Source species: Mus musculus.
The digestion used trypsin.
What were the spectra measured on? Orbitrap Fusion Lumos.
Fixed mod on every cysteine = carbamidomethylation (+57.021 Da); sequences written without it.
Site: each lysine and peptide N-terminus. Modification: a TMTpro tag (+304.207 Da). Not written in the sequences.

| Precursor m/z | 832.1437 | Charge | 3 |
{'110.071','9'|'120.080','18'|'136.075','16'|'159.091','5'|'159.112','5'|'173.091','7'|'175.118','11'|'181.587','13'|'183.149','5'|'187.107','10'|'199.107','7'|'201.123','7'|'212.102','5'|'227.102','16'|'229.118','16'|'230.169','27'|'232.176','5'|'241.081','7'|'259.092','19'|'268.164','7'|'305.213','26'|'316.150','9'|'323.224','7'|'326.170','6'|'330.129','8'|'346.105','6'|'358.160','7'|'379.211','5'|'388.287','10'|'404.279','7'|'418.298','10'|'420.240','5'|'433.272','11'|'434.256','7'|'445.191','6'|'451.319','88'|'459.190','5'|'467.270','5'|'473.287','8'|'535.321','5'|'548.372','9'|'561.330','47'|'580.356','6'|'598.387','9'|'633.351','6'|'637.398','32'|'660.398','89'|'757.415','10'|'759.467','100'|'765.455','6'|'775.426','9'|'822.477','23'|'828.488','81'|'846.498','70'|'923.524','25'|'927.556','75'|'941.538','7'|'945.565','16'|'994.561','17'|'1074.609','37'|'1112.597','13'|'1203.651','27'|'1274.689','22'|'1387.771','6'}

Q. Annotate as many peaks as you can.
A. [(759.467, "b4"), (660.398, "b3"), (451.319, "y1"), (828.488, "b5-H2O"), (927.556, "b6-H2O"), (846.498, "b5"), (561.330, "b2"), (1074.609, "b7"), (637.398, "y2"), (1203.651, "b8"), (305.213, "intact tag"), (923.524, "y5"), (822.477, "y4"), (1274.689, "b9"), (259.092, "EE internal"), (994.561, "y6"), (945.565, "b6"), (229.118, "VE internal"), (433.272, "b1"), (187.107, "VS internal"), (316.150, "SVE internal"), (775.426, "y11++"), (330.129, "EEA internal"), (173.091, "AT internal"), (201.123, "VE-CO internal"), (241.081, "EE-H2O internal"), (358.160, "VEE internal"), (765.455, "y3"), (445.191, "SVEE internal"), (1387.771, "b10"), (159.091, "Imm-W"), (159.112, "VS-CO internal")]

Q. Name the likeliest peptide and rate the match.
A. QQVVSVEEALLATGQWK (confidence 99%)

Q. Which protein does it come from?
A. Thrombospondin-1 (Thbs1, P35441), residues 138 to 154.